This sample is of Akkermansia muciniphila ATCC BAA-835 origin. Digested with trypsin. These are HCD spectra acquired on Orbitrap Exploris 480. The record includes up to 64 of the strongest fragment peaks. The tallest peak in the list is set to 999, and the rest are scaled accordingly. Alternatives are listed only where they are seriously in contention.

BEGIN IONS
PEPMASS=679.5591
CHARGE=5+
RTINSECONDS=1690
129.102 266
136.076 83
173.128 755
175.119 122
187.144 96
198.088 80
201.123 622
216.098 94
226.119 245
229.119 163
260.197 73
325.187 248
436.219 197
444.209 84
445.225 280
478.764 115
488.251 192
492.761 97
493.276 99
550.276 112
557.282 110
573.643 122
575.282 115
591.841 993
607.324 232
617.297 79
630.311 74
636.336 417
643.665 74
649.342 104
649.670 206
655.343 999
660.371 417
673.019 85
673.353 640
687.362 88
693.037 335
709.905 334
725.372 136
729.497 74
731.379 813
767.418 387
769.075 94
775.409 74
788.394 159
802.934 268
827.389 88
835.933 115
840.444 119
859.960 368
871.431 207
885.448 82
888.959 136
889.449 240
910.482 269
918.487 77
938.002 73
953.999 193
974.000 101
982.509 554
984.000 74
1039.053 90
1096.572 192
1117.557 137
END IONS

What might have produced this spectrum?
TVPQVYSVNTIDLGSTNADVHPPFKRPVGER
Conf.: 98%

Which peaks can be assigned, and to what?
Imm-Y: 136.076
a2: 173.128
y1: 175.119
int(NT-18): 198.088
b2: 201.123
int(NT): 216.098
int(PQ): 226.119
int(ID): 229.119
int(VPQ): 325.187
int(NTID): 444.209
int(PQVY): 488.251
y15^3: 573.643
int(PQVYS): 575.282
y10^2: 591.841
y16^3: 607.324
y17^3: 636.336
y18^3: 655.343
y11^2: 660.371
y19^3: 693.037
y12^2: 709.905
y20^3: 731.379
y13^2: 767.418
y21^3: 769.075
y14^2: 802.934
y15^2: 859.960
y16^2: 910.482
y17^2: 953.999
y18-17^2: 974.000
y18^2: 982.509
y19^2: 1039.053
y20^2: 1096.572

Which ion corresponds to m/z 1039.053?
The peak at m/z 1039.053 belongs to y19^2, i.e. the last 19 residues (LGSTNADVHPPFKRPVGER), charge 2+.

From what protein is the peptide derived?
Sialate O-acetylesterase domain-containing protein (Amuc_0454, B2UNI0), residues 359 to 389.

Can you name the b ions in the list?
b2.

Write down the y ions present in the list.
y1, y10, y11, y12, y13, y14, y15, y16, y17, y18, y19, y20 and y21.